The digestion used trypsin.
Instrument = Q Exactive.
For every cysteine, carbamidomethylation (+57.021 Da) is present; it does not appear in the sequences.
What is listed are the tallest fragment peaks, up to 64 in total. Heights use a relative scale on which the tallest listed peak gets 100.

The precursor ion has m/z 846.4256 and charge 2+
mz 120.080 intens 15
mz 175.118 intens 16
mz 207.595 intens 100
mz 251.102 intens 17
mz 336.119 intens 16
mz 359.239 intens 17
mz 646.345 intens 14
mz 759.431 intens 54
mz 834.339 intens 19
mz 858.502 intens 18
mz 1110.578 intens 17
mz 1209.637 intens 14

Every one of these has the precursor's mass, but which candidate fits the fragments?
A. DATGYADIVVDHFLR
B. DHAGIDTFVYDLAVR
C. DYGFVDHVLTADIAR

It is C, DYGFVDHVLTADIAR.

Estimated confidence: 0.99
Labelled peaks: 120.080 [Imm-F]; 175.118 [y1+]; 251.102 [a2+]; 336.119 [b3+]; 359.239 [y3+]; 646.345 [y6+]; 759.431 [y7+]; 834.339 [b7+]; 858.502 [y8+]; 1110.578 [y10+]; 1209.637 [y11+]